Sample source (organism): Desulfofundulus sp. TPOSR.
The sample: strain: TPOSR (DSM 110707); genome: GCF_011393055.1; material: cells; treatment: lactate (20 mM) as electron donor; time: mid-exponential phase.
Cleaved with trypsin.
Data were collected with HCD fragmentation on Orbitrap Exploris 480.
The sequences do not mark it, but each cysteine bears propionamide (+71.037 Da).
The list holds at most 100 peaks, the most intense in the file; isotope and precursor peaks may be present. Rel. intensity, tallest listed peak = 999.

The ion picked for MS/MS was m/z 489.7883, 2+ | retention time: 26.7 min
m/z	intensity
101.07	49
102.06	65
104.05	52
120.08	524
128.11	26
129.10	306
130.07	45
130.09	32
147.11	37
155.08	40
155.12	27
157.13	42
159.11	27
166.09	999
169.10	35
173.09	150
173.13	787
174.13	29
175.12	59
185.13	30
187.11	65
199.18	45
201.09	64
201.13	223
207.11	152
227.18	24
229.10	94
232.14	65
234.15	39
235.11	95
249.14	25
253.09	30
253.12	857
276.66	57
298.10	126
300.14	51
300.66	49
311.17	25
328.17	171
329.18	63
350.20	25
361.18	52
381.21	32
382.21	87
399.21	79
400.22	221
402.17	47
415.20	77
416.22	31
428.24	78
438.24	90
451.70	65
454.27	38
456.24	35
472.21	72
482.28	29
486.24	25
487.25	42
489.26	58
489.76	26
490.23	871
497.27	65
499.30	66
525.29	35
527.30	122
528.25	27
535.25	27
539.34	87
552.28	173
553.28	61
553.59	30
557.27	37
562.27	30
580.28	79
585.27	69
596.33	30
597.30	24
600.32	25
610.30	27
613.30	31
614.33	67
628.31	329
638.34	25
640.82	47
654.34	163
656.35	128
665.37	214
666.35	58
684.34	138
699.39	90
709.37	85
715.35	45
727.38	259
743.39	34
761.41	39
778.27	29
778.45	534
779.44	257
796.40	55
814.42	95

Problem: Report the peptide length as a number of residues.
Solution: It contains 9 residues.

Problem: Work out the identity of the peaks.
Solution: 147.11 y1+ +K | 234.15 y2+ +S | 381.21 y3+ +F | 438.24 y4+ +G | 552.28 y5+ +N | 665.37 y6+ +L | 778.45 y7+ +L | 201.13 b2+ +TV | 129.10 y1-H2O+ | 130.09 y1-NH3+ | 535.25 y5-NH3+ | 173.13 a2+ | 120.08 Imm-F | 174.13 a2+ M+1

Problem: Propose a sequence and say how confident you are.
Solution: TVLLNGFSK
Confidence in the match: near certain, 99%
Lower-ranked matches: n/a

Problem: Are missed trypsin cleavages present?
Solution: Missed sites: 0.

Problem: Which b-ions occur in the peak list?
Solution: b2.